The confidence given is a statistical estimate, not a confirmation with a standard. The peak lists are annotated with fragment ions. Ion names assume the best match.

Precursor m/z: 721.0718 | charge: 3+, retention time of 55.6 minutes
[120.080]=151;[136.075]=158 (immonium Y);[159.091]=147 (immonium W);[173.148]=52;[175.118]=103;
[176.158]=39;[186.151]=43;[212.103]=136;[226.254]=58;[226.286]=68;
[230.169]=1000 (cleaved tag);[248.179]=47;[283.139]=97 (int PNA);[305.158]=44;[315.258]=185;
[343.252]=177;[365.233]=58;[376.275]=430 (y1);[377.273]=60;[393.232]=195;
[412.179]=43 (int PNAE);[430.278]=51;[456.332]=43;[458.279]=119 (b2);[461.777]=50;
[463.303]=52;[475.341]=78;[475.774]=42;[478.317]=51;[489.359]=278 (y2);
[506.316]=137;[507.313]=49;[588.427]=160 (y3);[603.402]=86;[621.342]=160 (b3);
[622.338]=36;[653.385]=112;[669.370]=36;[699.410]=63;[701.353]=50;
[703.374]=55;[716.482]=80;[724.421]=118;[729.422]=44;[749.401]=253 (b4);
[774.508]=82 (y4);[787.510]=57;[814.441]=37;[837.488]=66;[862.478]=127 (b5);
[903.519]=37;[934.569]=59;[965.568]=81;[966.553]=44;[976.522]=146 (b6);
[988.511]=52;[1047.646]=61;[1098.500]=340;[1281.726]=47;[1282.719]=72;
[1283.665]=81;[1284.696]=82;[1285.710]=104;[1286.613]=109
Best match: [+229.1629]-DLYQLNPNAEWVIK[+229.1629]
How sure: 98%
Mods: a TMT 6/10/11-plex tag on the N-terminus and a TMT 6/10/11-plex tag on K14 | Formula: C95[13C]8H159N21[15N]2O27 | Share of listed intensity explained: 45% | Backbone bonds with an ion: 9 of 13 | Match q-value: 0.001 | Precursor neutral mass: 2160.194 Da

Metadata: Biological source: Homo sapiens. Sample details: strain: SaOS-2; material: osteosarcoma cells; tmt mix: MST4 overexpression and empty vector control, three replicates each. Proteolytic enzyme: trypsin. Acquisition details: instrument Orbitrap Fusion, fragmentation HCD.